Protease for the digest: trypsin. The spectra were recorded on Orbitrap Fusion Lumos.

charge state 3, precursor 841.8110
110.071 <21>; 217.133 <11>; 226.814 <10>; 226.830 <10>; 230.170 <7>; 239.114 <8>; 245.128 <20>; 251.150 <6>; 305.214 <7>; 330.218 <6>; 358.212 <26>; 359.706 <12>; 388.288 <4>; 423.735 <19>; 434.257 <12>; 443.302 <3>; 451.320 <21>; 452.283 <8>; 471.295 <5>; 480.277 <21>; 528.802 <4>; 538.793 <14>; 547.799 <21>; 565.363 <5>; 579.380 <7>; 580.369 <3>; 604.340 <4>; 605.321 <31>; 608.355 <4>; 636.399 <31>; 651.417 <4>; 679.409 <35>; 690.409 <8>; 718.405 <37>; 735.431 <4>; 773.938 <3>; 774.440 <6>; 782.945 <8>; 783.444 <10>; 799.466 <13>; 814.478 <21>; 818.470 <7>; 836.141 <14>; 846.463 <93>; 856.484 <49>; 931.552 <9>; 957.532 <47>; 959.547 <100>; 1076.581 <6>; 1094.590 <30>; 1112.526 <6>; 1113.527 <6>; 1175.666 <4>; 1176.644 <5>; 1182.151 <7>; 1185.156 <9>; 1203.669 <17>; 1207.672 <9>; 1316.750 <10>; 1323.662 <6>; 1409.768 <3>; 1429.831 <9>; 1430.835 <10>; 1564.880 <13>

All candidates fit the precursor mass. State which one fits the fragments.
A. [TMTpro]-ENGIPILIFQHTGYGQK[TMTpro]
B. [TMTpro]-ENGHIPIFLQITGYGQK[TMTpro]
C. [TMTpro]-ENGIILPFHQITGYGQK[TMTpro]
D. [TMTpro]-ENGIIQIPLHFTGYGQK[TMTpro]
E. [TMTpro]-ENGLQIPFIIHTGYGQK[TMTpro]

Best fit: E
Tally of matched b and y ions: 12 for A, 8 for B, 9 for C, 12 for D and 20 for E.

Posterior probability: 99%
Fragment assignments: b6 = 959.547, b5 = 846.463, y5 = 856.484, y6 = 957.532, b4 = 718.405, b3 = 605.321, y3 = 636.399, y7 = 1094.590, internal-IPF = 358.212, Imm-H = 110.071, y1 = 451.320, y7^2 = 547.799, internal-PF = 245.128, b8 = 1203.669, parent-NH3^3 = 836.141, y7-H2O^2 = 538.793, y11 = 1564.880, y4 = 799.466, b1 = 434.257, internal-PF-CO = 217.133, b10 13C = 1430.835, b9 = 1316.750, y11^2 13C = 783.444, b10 = 1429.831, a6 = 931.552, y8 = 1207.672, a4 = 690.409, internal-HT = 239.114, internal-LQIP = 452.283, y11^2 = 782.945, tag ion = 305.214, y2 = 579.380, a5 = 818.470, internal-IH = 251.150, y7-H2O = 1076.581, y11-H2O^2 13C = 774.440, internal-IPFI = 471.295, a8 = 1175.666, y8^2 = 604.340, internal-PFIIH = 608.355, y11-H2O^2 = 773.938